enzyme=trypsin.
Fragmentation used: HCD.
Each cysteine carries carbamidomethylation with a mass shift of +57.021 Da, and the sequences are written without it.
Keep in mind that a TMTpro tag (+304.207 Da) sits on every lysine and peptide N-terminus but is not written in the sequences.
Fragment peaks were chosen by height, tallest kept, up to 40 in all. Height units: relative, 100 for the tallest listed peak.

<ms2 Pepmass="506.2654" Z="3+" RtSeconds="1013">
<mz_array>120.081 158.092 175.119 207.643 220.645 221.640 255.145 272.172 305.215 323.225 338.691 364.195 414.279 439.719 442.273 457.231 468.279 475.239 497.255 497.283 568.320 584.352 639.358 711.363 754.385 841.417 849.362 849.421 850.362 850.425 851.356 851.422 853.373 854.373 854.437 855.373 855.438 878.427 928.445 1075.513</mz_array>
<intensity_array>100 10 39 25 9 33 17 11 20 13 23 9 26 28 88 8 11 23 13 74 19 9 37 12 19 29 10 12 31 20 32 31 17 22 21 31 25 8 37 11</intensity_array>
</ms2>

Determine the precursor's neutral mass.
1515.774 Da, where the mass equals 3 times (m/z − 1.00728).

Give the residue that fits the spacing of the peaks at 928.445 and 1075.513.
The gap comes to 147.068. The residue that fits is phenylalanine (F), residue mass 147.068.

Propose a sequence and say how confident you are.
1. HFSSDAAPQPR (prob. 99%)

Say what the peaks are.
175.119 = y1; 272.172 = y2; 497.283 = y4; 568.320 = y5; 639.358 = y6; 754.385 = y7; 841.417 = y8; 928.445 = y9; 1075.513 = y10; 442.273 = b1; 221.640 = b1^2+; 338.691 = b3^2+; 878.427 = b5; 439.719 = b5^2+; 475.239 = b6^2+; 158.092 = y1-NH3; 255.145 = y2-NH3; 414.279 = a1; 120.081 = imm. F; 305.215 = tag ion